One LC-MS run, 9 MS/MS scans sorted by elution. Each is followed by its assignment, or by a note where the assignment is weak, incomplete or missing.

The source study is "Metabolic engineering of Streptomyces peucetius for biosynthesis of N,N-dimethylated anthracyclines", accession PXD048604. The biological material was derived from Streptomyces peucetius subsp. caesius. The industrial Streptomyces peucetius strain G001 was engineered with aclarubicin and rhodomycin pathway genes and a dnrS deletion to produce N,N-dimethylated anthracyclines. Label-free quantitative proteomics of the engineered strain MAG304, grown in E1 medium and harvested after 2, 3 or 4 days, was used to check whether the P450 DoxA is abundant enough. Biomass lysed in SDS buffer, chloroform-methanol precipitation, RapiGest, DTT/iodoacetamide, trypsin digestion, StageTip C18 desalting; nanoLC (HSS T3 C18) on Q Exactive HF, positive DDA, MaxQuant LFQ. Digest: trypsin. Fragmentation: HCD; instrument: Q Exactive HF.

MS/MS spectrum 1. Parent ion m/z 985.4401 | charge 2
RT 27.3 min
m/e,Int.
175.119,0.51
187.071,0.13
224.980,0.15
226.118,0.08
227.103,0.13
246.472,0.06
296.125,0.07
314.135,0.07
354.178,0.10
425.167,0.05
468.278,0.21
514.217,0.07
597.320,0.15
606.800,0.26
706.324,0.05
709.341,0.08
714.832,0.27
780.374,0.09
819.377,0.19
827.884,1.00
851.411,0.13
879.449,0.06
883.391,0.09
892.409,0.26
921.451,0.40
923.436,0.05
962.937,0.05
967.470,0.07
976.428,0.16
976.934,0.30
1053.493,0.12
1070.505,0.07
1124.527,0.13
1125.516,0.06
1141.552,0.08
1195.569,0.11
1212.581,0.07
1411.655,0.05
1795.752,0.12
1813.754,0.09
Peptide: GEEPESEAAMAAAEEHRR
Probability correct: 99%
Peak labels: y1 (175.119), y3 (468.278), y4 (597.320), y9 (1070.505), y10 (1141.552), y11 (1212.581), y11(2+) (606.800), y13(2+) (714.832), y15(2+) (827.884), y16(2+) (892.409), b2 (187.071), b17 (1795.752), y5-NH3 (709.341), y6-NH3 (780.374), y7-NH3 (851.411), y8-H2O (921.451), y9-NH3 (1053.493), y10-NH3 (1124.527), y11-NH3 (1195.569), y13-NH3 (1411.655), y13-NH3(2+) (706.324), y15-NH3(2+) (819.377), y16-H2O(2+) (883.391), parent-H2O(2+) (976.428), parent-NH3(2+) (976.934), int(EP) (227.103), int(PES-H2O) (296.125), int(PES) (314.135), int(PESEA) (514.217)

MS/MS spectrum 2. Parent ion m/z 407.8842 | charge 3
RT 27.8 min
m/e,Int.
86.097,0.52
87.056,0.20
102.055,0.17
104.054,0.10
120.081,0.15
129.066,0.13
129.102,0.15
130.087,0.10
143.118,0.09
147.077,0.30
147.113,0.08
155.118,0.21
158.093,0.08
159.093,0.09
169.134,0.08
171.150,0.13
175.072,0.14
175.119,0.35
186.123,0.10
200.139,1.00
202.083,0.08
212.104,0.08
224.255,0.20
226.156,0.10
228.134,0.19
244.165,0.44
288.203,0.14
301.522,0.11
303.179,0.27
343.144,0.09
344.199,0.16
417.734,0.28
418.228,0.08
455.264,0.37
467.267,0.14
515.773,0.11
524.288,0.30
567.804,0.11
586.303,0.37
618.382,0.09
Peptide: SSNVFLRN(deam)GAR
Probability correct: 98%
Peak labels: y1 (175.119), y3 (303.179), y6(2+) (344.199), y7(2+) (417.734), y8(2+) (467.267), y9(2+) (524.288), y10(2+) (567.804), b2 (175.072), y1-NH3 (158.093), y9-NH3(2+) (515.773), a2 (147.077), imm. L/I (86.097), imm. N (87.056), imm. F (120.081)

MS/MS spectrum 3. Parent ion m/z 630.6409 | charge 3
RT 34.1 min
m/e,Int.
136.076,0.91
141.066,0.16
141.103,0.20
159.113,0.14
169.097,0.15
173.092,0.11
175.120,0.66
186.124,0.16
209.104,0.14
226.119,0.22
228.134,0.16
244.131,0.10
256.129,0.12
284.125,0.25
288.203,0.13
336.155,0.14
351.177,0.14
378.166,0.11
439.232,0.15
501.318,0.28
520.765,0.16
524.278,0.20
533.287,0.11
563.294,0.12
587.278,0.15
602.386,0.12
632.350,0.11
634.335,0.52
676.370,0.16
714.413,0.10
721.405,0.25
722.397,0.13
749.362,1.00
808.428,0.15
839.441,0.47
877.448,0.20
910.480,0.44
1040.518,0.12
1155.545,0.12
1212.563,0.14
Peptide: not identified

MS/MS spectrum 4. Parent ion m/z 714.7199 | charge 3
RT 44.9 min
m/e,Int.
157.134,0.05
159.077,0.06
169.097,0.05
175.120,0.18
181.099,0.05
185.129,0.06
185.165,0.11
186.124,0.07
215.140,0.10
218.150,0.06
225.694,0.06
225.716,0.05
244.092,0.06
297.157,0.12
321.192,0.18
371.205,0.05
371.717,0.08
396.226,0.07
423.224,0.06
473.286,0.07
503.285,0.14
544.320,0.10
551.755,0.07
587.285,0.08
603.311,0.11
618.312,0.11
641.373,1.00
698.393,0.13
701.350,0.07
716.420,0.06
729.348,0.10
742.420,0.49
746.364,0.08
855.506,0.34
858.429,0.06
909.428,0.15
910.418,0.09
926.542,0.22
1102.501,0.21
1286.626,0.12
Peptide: SANESGKALDELAITPAQVAR as its M+1 isotope
Probability correct: 90%
Peak labels: y1 (175.120), y4 (473.286), y5 (544.320), y6 (641.373), y6(2+) (321.192), y7 (742.420), y7(2+) (371.717), y8 (855.506), y9 (926.542), b2 (159.077), b9 (858.429), b11 (1102.501), b11(2+) (551.755), b13 (1286.626), int(AL-CO) (157.134), int(PA) (169.097), int(AL) (185.129), int(GK) (186.124), int(IT) (215.140), int(NE) (244.092), int(PAQ) (297.157), int(PAQV) (396.226)

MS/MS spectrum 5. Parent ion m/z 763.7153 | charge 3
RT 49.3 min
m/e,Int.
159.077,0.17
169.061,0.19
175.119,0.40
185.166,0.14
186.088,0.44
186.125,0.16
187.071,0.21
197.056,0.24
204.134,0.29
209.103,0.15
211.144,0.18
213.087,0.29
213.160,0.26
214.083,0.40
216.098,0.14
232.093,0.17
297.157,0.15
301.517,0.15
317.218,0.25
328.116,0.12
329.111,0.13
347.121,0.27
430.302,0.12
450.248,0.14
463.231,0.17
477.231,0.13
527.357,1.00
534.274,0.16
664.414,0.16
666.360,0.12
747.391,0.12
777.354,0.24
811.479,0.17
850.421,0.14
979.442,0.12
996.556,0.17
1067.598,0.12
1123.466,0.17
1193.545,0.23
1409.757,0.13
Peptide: (cam)-SSDPDIHAAGDVANAFHPLLGK
Probability correct: 75%
Peak labels: y2 (204.134), y3 (317.218), y4 (430.302), y5 (527.357), y6 (664.414), y7 (811.479), y9 (996.556), y10 (1067.598), y14 (1409.757), b2 (232.093), b3 (347.121), b11 (1123.466), y2-H2O (186.125), b2-H2O (214.083), b3-H2O (329.111), int(AN) (186.088), int(HA) (209.103), int(PL) (211.144), int(DP) (213.087), int(DPD) (328.116), int(PDIH) (463.231)

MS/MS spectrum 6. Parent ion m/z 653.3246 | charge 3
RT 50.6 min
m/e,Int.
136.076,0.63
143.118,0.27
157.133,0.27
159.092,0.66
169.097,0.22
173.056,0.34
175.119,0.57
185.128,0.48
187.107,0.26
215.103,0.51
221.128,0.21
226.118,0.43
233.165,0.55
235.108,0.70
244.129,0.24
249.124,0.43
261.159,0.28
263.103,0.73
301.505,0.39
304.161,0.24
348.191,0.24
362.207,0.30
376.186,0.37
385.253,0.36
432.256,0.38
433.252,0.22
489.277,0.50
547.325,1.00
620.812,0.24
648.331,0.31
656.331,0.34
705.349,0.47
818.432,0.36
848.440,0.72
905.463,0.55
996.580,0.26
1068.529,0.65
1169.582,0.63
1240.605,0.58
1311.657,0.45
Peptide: GDVDFIAATYSITDERK(cam)
Probability correct: 50%
Not ruled out: GDVDFIAATYSITDE(cam)RK [10%]; GDVDFIAATYSITD(cam)ERK [10%]
Peak labels (first sequence): y3 (489.277), y5 (705.349), y6 (818.432), y7 (905.463), y8 (1068.529), y9 (1169.582), y10 (1240.605), y10(2+) (620.812), y11 (1311.657), y11(2+) (656.331), b2 (173.056), y1-NH3 (187.107), a3 (244.129), int(DFI) (376.186), imm. Y (136.076)

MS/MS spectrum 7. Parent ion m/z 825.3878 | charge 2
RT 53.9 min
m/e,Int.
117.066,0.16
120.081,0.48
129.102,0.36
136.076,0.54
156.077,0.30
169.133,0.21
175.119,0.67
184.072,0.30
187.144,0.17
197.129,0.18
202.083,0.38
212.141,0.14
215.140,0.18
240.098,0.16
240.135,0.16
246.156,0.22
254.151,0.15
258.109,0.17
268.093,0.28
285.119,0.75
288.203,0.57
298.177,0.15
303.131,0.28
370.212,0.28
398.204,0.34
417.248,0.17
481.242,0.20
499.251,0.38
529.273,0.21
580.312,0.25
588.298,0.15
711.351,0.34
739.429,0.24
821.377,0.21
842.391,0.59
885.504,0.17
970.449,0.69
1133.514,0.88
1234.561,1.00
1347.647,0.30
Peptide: (cam)-SGTLTYQMMYELR
Probability correct: 70%
Peak labels: y1 (175.119), y2 (288.203), y3 (417.248), y4 (580.312), y5 (711.351), y6 (842.391), y7 (970.449), y8 (1133.514), y9 (1234.561), y10 (1347.647), b2 (202.083), b3 (303.131), b2-H2O (184.072), b3-H2O (285.119), b4-H2O (398.204), b5-H2O (499.251), a1 (117.066), int(TL-CO) (187.144), int(TL-H2O) (197.129), int(TL) (215.140), imm. Y (136.076)

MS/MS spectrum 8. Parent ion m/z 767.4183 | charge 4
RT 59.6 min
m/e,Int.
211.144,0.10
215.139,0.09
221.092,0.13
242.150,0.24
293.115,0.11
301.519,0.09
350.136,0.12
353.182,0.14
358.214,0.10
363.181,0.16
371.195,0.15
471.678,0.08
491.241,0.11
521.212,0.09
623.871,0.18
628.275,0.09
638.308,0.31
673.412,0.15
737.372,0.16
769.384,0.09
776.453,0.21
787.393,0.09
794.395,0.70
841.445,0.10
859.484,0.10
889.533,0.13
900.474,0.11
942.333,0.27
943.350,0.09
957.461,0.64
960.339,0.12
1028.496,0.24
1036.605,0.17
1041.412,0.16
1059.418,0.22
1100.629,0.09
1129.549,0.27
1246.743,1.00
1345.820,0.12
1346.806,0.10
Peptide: STGGSKPATLETGYEIQVPLFITTGEKIK as its M+1 isotope
Probability correct: 90%
Peak labels: y7 (776.453), y8 (889.533), y9 (1036.605), y11 (1246.743), y11(2+) (623.871), y12 (1345.820), y12(2+) (673.412), b9 (787.393), b10 (900.474), b9-H2O (769.384), int(GYE) (350.136), int(EIQ-H2O) (353.182), int(PLF) (358.214), int(EIQ) (371.195)

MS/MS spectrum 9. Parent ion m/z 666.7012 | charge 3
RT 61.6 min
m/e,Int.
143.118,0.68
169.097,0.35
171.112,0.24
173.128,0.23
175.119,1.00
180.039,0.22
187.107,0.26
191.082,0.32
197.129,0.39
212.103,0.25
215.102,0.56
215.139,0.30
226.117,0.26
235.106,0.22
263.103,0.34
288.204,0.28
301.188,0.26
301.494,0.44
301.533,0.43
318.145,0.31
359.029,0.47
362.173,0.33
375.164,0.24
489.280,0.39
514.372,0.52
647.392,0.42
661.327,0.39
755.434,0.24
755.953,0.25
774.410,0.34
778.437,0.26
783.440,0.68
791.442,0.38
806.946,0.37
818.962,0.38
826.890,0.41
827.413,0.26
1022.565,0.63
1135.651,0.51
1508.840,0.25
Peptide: VDFAGPYLLAH(cam)QDLLIR
Probability correct: 55%
Not ruled out: VDFAGPYLLAHQD(cam)LLIR [15%]
Peak labels (first sequence): y1 (175.119), y2 (288.204), y4 (514.372), y8 (1022.565), y9 (1135.651), y12 (1508.840), y13(2+) (783.440), y14(2+) (818.962), b2 (215.102), b3 (362.173), a2 (187.107), int(AGP) (226.117), int(GPY) (318.145)